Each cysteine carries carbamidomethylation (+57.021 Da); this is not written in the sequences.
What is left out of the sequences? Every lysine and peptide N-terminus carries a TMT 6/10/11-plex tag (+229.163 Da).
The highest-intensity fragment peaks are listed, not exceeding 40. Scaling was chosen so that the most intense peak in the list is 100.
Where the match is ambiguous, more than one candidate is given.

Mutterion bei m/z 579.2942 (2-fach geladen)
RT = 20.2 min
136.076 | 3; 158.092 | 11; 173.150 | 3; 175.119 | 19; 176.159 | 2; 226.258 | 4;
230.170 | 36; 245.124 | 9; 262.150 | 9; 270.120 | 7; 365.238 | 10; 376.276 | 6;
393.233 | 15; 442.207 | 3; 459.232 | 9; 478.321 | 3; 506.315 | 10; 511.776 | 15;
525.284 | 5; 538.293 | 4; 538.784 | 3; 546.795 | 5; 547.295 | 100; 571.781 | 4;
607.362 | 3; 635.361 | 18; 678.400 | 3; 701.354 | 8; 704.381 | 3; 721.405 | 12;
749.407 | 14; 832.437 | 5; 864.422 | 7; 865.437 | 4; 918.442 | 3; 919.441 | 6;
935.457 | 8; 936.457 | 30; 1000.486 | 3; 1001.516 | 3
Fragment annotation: 175.119 [y1 +R] | 262.150 [y2 +S] | 393.233 [b1 +Y] | 506.315 [b2 +I] | 635.361 [b3 +E] | 749.407 [b4 +N] | 158.092 [y1-NH3] | 245.124 [y2-NH3] | 459.232 [y4-CH4SO] | 701.354 [y6-CH4SO] | 832.437 [b5-CH4SO] | 365.238 [a1] | 478.321 [a2] | 607.362 [a3] | 721.405 [a4] | 547.295 [precursor-CH4SO²⁺] | 136.076 [immonium Y] | 230.170 [whole tag]
Shortlist:
#1 YIENM(ox)SR | 99%
Molecular formula: C46[13C]4H81N12[15N]O16S | Calculated monoisotopic mass: 1156.5749 Da | Precursor mass error: -1.0 ppm | Intensity explained: 69% | Bond coverage: 6 of 6 | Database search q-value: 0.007 | Observed mass: 1156.574 Da | Residues whose order the peaks leave open: none

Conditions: Species: Homo sapiens. The study examines how the kinase MST4 drives osteosarcoma cell proliferation. SaOS-2 osteosarcoma cells overexpressing MST4 were compared with empty-vector control cells (three dish replicates each) by TMT-labelled quantitative proteomics, with follow-up PRM validation and siRNA knockdown of candidate proteins. Digest: trypsin. Peptides were fragmented with HCD and the spectra were recorded on Orbitrap Fusion.